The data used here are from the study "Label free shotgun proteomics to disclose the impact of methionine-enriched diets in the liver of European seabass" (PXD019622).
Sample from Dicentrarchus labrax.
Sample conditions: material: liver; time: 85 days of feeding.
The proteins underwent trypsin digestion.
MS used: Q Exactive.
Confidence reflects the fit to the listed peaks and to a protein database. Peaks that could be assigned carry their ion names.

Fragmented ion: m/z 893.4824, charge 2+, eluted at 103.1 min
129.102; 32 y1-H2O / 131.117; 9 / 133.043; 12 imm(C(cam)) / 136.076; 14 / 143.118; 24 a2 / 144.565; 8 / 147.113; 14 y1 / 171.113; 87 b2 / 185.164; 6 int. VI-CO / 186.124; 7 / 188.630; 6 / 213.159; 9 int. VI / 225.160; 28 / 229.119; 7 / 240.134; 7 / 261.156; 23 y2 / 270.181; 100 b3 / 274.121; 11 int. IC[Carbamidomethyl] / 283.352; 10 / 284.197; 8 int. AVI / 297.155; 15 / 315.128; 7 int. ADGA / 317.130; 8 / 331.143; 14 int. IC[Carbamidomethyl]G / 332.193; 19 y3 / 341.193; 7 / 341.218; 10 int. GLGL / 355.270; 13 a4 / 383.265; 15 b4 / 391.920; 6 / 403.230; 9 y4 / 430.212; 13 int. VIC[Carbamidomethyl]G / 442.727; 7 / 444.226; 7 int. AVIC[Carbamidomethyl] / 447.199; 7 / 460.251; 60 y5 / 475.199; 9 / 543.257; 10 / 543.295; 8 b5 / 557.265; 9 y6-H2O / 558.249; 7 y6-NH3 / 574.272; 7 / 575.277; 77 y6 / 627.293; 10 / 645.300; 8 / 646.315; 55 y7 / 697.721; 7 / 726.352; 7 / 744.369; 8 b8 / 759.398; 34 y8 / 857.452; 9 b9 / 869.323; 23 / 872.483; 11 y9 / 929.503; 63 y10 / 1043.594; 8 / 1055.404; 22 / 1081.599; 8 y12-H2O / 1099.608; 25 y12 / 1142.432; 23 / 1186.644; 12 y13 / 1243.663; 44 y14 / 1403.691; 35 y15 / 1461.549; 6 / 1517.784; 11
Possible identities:
- VAVIC[Carbamidomethyl]GSGLGLLADGAANK (99%)
Mods: carbamidomethylation on C5 | Formula: C76H132N22O25S | Theoretical neutral mass: 1784.9455 Da | Precursor mass error: +2.7 ppm | Bonds covered: 17 of 18 | Source protein: Purine nucleoside phosphorylase (pnp4b, A0A8P4GNP7) | Location: 32-50 | Protein's organism: Dicentrarchus labrax | Order not shown by the fragments: V1-A2